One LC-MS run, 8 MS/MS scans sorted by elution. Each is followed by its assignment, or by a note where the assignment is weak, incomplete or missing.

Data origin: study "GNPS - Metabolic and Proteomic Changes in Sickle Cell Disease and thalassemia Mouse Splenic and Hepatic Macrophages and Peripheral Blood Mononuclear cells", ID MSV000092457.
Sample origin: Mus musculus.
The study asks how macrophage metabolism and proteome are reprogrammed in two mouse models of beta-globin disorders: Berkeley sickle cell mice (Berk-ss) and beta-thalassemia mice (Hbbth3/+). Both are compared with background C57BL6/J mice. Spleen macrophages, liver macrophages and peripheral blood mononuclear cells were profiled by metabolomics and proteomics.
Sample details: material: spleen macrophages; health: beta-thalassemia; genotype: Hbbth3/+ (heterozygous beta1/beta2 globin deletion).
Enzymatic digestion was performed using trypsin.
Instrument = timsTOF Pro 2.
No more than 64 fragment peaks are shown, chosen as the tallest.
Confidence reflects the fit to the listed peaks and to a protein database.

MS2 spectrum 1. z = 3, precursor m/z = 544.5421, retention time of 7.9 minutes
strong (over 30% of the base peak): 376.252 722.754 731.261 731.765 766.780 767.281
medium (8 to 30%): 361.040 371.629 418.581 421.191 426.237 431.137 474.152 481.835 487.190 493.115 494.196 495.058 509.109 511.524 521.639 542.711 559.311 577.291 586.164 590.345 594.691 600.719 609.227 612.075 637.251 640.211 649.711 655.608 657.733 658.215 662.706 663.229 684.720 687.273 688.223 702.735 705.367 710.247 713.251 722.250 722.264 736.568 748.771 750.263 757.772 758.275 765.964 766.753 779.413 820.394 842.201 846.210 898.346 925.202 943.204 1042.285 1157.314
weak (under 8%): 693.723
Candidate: VAEDDEDDDVDTKK plus a calcium ion in place of two protons (+37.947 Da), site not determined
P(correct): 0.90
Ion assignments: 376.25 [y3]; 431.14 [int(AEDD)]; 487.19 [y8++]; 542.71 [y9-H2O++]; 590.35 [y5]; 600.72 [y10-NH3++]; 609.23 [y10++]; 657.73 [y11-H2O++]; 658.22 [y11-NH3++]; 705.37 [y6]; 722.26 [y12-H2O++]; 722.75 [y12-NH3++]; 731.26 [y12++]; 731.77 [y12++ 13C]; 757.77 [y13-H2O++]; 758.28 [y13-NH3++]; 766.78 [y13++]; 767.28 [y13++ 13C]; 820.39 [y7]; 1042.29 [b9]

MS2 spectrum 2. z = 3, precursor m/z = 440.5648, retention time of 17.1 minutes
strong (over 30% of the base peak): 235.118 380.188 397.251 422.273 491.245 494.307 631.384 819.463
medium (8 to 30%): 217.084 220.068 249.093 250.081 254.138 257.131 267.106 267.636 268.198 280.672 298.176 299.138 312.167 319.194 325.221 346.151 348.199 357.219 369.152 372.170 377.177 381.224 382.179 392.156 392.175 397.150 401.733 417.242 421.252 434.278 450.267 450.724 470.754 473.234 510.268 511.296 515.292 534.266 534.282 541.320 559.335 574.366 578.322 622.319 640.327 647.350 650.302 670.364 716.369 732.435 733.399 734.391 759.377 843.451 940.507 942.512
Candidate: IEHPGLS(-h2o)IGDTAK
P(correct): 0.70
Runners-up: IEHPGLSIGD(-h2o)TAK, probability 0.10
The site of the modification is ambiguous.
Ion assignments (best match): 267.64 [b5++]; 319.19 [y3]; 380.19 [b3]; 470.75 [y10++]; 473.23 [y5-H2O]; 491.25 [y5]; 534.27 [b5]; 647.35 [b6]; 716.37 [b7]; 843.45 [y9]; 940.51 [y10]

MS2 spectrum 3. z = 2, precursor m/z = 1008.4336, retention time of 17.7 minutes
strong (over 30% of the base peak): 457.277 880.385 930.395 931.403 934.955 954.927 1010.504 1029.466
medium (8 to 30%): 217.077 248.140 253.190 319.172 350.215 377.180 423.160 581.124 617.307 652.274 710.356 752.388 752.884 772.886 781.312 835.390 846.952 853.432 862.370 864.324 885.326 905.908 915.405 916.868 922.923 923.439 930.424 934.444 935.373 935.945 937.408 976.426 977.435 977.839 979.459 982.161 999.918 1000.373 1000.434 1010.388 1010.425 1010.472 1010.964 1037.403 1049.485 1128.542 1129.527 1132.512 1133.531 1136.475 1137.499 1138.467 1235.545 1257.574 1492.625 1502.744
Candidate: unknown

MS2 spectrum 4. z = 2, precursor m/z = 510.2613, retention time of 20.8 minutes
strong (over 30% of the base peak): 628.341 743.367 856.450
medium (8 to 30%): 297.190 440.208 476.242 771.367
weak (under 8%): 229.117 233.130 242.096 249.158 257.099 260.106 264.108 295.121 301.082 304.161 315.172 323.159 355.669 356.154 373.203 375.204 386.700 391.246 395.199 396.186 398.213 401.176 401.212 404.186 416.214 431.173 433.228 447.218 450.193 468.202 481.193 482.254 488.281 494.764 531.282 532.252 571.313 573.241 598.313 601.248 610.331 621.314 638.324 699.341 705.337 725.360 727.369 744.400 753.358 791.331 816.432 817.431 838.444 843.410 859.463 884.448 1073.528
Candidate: YLDGLT(-h2o)AER
P(correct): 0.55
Ion assignments: 229.12 [int(LD)]; 249.16 [a2]; 304.16 [y2]; 571.31 [y5]; 610.33 [y6-H2O]; 628.34 [y6]; 725.36 [y7-H2O]; 743.37 [y7]; 838.44 [y8-H2O]; 856.45 [y8]

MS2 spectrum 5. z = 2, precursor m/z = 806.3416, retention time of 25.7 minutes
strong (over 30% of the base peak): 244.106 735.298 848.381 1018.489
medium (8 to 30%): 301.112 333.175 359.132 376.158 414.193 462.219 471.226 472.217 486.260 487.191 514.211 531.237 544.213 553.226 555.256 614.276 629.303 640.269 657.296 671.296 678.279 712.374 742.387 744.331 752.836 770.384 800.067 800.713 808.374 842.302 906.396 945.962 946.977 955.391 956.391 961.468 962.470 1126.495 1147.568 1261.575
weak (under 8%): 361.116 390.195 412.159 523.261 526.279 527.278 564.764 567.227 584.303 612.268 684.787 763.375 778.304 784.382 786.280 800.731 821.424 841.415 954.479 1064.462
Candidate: GWDQGLLGM(diox)C(cam)EGEK
P(correct): 0.90
Monoisotopic mass: 1610.6705 Da
Ion assignments: 244.11 [b2]; 301.11 [int(DQG)]; 333.18 [y3]; 359.13 [b3]; 414.19 [int(DQGL)]; 462.22 [y4]; 487.19 [b4]; 544.21 [b5]; 629.30 [a6]; 640.27 [b6-NH3]; 657.30 [b6]; 684.79 [y12++]; 742.39 [a7]; 770.38 [b7]; 842.30 [y7]; 955.39 [y8]; 956.39 [y8 13C]

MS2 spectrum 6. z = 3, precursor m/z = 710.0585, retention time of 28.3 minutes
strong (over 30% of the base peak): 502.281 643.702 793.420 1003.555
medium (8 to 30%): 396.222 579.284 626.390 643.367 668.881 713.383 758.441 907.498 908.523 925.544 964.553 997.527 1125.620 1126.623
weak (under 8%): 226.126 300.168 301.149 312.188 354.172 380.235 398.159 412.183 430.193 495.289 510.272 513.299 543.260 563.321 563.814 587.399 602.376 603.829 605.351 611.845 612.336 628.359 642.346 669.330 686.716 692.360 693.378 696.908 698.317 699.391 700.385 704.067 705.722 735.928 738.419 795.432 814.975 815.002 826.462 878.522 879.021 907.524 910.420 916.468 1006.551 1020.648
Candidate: no reliable match

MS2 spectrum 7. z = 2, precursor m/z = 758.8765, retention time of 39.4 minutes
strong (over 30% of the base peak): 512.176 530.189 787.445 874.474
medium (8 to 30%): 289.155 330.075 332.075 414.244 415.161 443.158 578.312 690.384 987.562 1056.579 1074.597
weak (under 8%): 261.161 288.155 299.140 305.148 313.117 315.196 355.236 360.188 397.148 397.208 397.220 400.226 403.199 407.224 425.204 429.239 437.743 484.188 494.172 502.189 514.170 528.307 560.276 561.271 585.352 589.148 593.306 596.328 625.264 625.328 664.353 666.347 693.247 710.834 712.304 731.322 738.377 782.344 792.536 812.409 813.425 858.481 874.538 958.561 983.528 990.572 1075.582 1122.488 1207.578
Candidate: C(pyrocam)ADLSLSPIYPAAR
P(correct): 0.70
Ion assignments: 288.16 [int(SLS)]; 330.08 [b3]; 397.22 [y4-NH3]; 403.20 [int(YPAA)]; 414.24 [y4]; 415.16 [a4]; 437.74 [y8++]; 443.16 [b4]; 512.18 [b5-H2O]; 530.19 [b5]; 560.28 [y5-NH3]; 625.26 [b6-H2O]; 690.38 [y6]; 712.30 [b7-H2O]; 787.45 [y7]; 874.47 [y8]; 987.56 [y9]; 1056.58 [y10-H2O]; 1074.60 [y10]

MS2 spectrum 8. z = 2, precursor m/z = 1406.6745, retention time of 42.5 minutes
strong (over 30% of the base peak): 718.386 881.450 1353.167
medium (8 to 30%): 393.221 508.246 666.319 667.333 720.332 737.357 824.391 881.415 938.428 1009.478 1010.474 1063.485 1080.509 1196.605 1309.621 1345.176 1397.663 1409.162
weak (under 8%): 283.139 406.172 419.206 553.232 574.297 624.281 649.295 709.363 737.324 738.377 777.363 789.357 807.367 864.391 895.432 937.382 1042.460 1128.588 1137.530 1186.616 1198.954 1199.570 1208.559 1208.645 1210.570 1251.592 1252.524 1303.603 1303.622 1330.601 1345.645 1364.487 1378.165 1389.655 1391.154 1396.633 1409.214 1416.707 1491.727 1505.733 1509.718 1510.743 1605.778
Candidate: unassigned